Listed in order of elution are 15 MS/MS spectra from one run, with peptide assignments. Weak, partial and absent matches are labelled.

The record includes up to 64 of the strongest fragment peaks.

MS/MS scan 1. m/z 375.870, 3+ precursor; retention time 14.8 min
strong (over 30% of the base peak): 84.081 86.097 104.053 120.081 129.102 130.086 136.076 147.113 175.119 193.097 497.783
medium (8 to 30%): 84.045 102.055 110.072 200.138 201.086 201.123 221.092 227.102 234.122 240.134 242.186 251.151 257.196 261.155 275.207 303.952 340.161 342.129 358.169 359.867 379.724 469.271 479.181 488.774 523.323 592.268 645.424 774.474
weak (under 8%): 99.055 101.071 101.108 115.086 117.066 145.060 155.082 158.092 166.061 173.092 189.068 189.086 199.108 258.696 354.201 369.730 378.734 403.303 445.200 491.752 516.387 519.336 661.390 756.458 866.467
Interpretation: MGYEELKKK
Est. probability: 99%
Annotated peaks: [(84.045, "imm(E-H2O)"), (84.081, "imm(K-NH3)"), (86.097, "imm(L/I)"), (101.108, "imm(K)"), (102.055, "imm(E)"), (104.053, "imm(M)"), (129.102, "y1-H2O"), (130.086, "y1-NH3"), (136.076, "imm(Y)"), (147.113, "y1"), (189.068, "b2"), (257.196, "y2-H2O"), (258.696, "y4++"), (275.207, "y2"), (378.734, "y6-H2O++"), (403.303, "y3"), (469.271, "y7++"), (488.774, "y8-H2O++"), (497.783, "y8++"), (516.387, "y4"), (645.424, "y5"), (756.458, "y6-H2O"), (774.474, "y6")]

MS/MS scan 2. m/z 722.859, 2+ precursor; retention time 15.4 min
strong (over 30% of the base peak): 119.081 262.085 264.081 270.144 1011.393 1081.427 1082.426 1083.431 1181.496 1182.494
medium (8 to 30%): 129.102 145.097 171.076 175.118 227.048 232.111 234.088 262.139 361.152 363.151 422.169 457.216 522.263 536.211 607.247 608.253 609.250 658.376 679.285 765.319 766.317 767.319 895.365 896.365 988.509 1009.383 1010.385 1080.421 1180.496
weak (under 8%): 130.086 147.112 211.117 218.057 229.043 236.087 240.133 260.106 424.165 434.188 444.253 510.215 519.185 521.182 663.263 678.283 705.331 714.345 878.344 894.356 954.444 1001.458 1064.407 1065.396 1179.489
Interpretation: ARNDESQLSPATR
Est. probability: 90%
Annotated peaks: [(175.118, "y1"), (211.117, "b2-NH3"), (444.253, "y4"), (457.216, "b4"), (714.345, "parent-NH3++"), (988.509, "y9"), (1001.458, "b9")]

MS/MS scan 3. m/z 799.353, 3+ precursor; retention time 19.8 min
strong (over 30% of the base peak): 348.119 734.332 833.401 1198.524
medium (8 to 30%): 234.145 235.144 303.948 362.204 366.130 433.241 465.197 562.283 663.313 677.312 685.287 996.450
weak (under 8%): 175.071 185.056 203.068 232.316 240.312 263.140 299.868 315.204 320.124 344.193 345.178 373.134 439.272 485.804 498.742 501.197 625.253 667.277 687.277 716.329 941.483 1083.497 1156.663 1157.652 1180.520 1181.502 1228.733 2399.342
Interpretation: unassigned

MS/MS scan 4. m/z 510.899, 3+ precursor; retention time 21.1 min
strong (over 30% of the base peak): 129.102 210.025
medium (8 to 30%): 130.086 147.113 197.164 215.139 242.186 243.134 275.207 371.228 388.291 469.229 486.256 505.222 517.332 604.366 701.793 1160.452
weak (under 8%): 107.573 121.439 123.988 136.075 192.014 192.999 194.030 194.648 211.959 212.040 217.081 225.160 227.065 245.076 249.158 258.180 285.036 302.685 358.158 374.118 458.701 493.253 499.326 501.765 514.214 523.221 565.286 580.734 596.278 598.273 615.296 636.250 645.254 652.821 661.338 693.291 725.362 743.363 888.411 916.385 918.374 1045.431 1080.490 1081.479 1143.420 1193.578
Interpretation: no confident match

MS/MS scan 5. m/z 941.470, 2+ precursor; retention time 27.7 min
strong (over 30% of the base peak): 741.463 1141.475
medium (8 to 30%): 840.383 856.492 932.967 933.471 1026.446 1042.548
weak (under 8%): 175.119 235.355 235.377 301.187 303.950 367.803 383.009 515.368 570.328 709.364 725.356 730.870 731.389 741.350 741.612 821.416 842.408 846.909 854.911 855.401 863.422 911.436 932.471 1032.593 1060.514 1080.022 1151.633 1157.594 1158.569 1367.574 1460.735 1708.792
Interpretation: GVPGREEDADDPEKIVR
Est. probability: 99%
Annotated peaks: [(175.119, "y1"), (515.368, "y4"), (725.356, "b7"), (741.463, "y6"), (840.383, "b8"), (854.911, "y15-NH3++"), (856.492, "y7"), (863.422, "y15++"), (911.436, "b9"), (932.471, "parent-H2O++"), (932.967, "parent-NH3++"), (933.471, "parent-NH3++ 13C"), (1026.446, "b10"), (1042.548, "y9"), (1141.475, "b11"), (1157.594, "y10"), (1367.574, "b13"), (1708.792, "y15-NH3")]

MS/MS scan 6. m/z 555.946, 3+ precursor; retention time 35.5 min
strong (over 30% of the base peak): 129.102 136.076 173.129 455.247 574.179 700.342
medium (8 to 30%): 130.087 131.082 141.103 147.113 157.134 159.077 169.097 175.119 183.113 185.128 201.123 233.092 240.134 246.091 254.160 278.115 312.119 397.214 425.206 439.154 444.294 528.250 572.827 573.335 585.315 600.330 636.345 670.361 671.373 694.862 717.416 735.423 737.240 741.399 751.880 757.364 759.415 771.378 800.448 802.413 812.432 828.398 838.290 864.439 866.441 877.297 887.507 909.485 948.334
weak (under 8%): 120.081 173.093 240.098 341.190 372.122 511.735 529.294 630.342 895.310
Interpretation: YNEDEKKWEGVLR
Est. probability: 99%
Annotated peaks: [(136.076, "imm(Y)"), (175.119, "y1"), (278.115, "b2"), (444.294, "y4"), (572.827, "y9++"), (573.335, "y5"), (630.342, "y10++"), (694.862, "y11++"), (741.399, "y6-H2O"), (751.880, "y12++"), (759.415, "y6"), (887.507, "y7")]

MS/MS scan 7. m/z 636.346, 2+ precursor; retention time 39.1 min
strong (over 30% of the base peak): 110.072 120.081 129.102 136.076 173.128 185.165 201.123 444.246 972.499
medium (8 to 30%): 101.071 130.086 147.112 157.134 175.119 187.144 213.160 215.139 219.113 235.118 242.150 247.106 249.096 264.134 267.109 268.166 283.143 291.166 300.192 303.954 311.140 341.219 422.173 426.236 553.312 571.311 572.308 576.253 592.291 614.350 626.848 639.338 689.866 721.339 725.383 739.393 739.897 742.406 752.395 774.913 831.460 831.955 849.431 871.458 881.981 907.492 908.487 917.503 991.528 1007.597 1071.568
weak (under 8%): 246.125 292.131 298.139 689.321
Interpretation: SLVTEQGLPAEK
Est. probability: 99%
Annotated peaks: [(101.071, "imm(Q)"), (129.102, "y1-H2O"), (130.086, "y1-NH3"), (147.112, "y1"), (173.128, "a2"), (201.123, "b2"), (268.166, "int GLP"), (298.139, "int PAE"), (300.192, "b3"), (426.236, "y4-H2O"), (444.246, "y4"), (614.350, "y6"), (725.383, "y7-NH3"), (742.406, "y7"), (871.458, "y8"), (907.492, "b9-H2O"), (972.499, "y9"), (1071.568, "y10")]

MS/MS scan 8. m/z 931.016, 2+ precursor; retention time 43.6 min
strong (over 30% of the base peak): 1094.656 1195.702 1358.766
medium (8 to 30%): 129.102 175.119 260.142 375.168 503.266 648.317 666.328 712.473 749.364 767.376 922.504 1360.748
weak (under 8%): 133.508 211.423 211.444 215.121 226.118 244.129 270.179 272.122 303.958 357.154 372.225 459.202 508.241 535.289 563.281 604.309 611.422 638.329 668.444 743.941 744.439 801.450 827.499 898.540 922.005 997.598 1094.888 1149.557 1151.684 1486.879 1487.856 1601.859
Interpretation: MKDKYTPVADTPILIR
Est. probability: 99%
Annotated peaks: [(175.119, "y1"), (244.129, "int KD"), (260.142, "b2"), (357.154, "b3-H2O"), (372.225, "int KDK"), (375.168, "b3"), (503.266, "b4"), (508.241, "int DKYT"), (535.289, "int KDKY"), (611.422, "y5"), (638.329, "a5"), (648.317, "b5-H2O"), (666.328, "b5"), (712.473, "y6"), (743.941, "y13++"), (744.439, "y13++ 13C"), (749.364, "b6-H2O"), (767.376, "b6"), (801.450, "y14++"), (827.499, "y7"), (898.540, "y8"), (922.005, "parent-H2O++"), (922.504, "parent-NH3++"), (997.598, "y9"), (1094.656, "y10"), (1149.557, "b10"), (1195.702, "y11"), (1358.766, "y12"), (1486.879, "y13")]

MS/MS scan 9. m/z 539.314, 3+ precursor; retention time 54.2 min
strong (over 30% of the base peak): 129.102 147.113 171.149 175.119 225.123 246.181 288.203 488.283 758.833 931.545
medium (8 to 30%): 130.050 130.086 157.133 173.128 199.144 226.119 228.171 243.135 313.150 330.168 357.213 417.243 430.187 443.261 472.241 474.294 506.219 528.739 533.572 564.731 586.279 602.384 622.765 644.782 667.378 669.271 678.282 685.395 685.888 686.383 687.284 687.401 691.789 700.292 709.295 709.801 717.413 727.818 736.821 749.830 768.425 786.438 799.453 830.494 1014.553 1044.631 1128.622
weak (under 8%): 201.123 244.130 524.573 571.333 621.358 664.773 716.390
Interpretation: [Acetyl]-SLSNKLTLDKLDVK
Est. probability: 99%
Annotated peaks: [(129.102, "y1-H2O"), (130.050, "b1"), (130.086, "y1-NH3"), (147.113, "y1"), (225.123, "b2-H2O"), (228.171, "y2-H2O"), (243.135, "b2"), (246.181, "y2"), (330.168, "b3"), (357.213, "int LDK"), (443.261, "int LSNK"), (472.241, "int DKLD"), (474.294, "y4"), (602.384, "y5"), (667.378, "b6-H2O"), (685.395, "b6"), (685.888, "b12++"), (687.401, "y12++"), (717.413, "y6"), (768.425, "b7-H2O"), (786.438, "b7"), (830.494, "y7"), (931.545, "y8"), (1014.553, "b9"), (1044.631, "y9")]

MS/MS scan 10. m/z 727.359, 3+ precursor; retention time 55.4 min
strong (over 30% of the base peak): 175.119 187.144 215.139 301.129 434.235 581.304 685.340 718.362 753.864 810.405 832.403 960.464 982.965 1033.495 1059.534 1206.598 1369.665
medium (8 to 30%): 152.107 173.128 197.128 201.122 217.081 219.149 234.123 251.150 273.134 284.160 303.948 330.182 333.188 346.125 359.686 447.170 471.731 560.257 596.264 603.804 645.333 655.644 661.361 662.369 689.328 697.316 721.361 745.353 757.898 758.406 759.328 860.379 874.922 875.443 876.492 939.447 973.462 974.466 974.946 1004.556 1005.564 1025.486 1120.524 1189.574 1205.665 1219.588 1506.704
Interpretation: none found
A peptide near this m/z would explain some peaks: ITSEELHYFVQNHFTSAR (3+), giving y1 175.119, b2 215.139, y3 333.188, y4 434.235, b5 560.257, y5 581.304, y6 718.362, y7 832.403, y8 960.464, b8 973.462, y9 1059.534, b9 1120.524, y10 1206.598, y11 1369.665

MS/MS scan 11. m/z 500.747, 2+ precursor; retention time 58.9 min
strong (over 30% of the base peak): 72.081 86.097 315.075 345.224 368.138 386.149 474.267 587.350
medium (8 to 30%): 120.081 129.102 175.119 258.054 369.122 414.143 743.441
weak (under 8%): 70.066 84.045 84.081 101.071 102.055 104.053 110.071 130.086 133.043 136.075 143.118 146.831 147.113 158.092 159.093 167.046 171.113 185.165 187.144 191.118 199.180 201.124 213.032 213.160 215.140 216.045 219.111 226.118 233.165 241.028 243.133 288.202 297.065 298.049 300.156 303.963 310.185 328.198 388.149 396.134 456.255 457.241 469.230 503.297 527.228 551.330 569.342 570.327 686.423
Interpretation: not identified

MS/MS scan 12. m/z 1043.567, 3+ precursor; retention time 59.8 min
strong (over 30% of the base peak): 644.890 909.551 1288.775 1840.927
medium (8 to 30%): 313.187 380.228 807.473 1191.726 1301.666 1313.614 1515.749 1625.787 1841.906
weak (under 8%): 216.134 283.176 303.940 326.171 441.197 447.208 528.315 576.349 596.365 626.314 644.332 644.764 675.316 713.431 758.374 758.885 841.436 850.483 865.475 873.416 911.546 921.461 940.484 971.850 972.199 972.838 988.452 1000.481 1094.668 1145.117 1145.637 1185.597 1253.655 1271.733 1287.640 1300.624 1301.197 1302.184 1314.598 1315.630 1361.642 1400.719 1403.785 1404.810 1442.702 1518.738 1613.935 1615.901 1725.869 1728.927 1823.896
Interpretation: SKPSKPSEPMFALDPIDPPGKPVPLNITR
Est. probability: 90%
Annotated peaks: [(216.134, "b2"), (283.176, "int PGK"), (313.187, "b3"), (326.171, "int LDP"), (380.228, "int PPGK"), (441.197, "int DPID"), (447.208, "int PMFA"), (528.315, "b5"), (576.349, "int PPGKPV"), (596.365, "y11++"), (626.314, "int PSKPSE"), (644.890, "y12++"), (675.316, "int PMFALD"), (713.431, "y6"), (758.374, "b14++"), (807.473, "y15++"), (841.436, "b8"), (909.551, "y8"), (921.461, "b9-NH3"), (971.850, "y27+++"), (1094.668, "y10"), (1191.726, "y11"), (1287.640, "b12"), (1288.775, "y12"), (1301.197, "y24++"), (1400.719, "b13"), (1515.749, "b14"), (1613.935, "y15"), (1823.896, "b17-NH3"), (1840.927, "b17")]

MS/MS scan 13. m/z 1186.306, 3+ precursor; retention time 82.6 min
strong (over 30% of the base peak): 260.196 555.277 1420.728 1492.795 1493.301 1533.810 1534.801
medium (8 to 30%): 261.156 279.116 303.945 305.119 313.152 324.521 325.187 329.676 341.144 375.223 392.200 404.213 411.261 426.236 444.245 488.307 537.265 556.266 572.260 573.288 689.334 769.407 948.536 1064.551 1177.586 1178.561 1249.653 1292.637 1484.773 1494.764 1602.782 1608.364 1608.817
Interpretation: LTQTEPVTLIKDIENQTVLKDNDAIFEIDIK
Est. probability: 90%
Annotated peaks: [(260.196, "y2"), (325.187, "b3-H2O"), (375.223, "y3"), (411.261, "int PVTL"), (426.236, "b4-H2O"), (444.245, "b4"), (488.307, "y4"), (555.277, "b5-H2O"), (556.266, "b5-NH3"), (573.288, "b5"), (769.407, "b7"), (948.536, "y8"), (1292.637, "y11"), (1420.728, "y12"), (1492.795, "y26++"), (1493.301, "y26++ 13C"), (1533.810, "y13"), (1534.801, "y13 13C")]

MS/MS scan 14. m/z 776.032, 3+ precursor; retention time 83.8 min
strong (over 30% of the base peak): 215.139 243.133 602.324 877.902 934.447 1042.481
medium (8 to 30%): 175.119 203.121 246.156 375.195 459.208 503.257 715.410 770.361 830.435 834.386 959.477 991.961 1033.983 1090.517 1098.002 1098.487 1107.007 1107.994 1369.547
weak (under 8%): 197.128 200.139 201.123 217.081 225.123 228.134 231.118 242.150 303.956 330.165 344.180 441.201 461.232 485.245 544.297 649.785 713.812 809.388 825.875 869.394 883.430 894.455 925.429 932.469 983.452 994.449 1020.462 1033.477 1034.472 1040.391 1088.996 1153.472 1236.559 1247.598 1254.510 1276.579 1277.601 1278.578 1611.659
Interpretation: [Acetyl]-SSLEISNSC[Carbamidomethyl]FSPEMRLPSSR
Est. probability: 90%
Annotated peaks: [(175.119, "y1"), (217.081, "b2"), (330.165, "b3"), (441.201, "b4-H2O"), (459.208, "b4"), (715.410, "y6"), (770.361, "parent-NH3+++"), (825.875, "y14-NH3++"), (834.386, "y14++"), (869.394, "y15-NH3++"), (877.902, "y15++"), (925.429, "y16-H2O++"), (934.447, "y16++"), (1090.517, "y19-NH3++"), (1254.510, "b11"), (1611.659, "b14")]

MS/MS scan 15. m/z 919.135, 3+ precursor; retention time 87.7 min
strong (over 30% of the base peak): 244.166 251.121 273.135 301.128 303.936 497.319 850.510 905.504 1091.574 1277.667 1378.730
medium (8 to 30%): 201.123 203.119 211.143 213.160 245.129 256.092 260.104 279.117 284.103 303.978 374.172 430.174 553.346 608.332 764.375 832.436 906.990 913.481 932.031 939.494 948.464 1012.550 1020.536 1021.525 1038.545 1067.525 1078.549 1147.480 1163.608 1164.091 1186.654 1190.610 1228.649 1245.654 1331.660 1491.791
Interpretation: NWEGLESLYATLTSVADPSKTFTPK
Est. probability: 90%
Annotated peaks: [(244.166, "y2"), (273.135, "a2"), (284.103, "b2-NH3"), (301.128, "b2"), (430.174, "b3"), (832.436, "y16++"), (905.504, "y8"), (1020.536, "y9"), (1078.549, "y20++"), (1091.574, "y10"), (1163.608, "y22++"), (1277.667, "y12"), (1378.730, "y13"), (1491.791, "y14")]

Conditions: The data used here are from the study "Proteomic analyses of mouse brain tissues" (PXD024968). The sample originates from Mus musculus. Tissue proteins run briefly into an SDS-PAGE gel, single band excised, trypsin digested; label-free shotgun LC-MS/MS on a Q Exactive HF; Mascot search against mouse SwissProt. Protease: trypsin. Mass spectrometer Q Exactive HF, fragmentation HCD.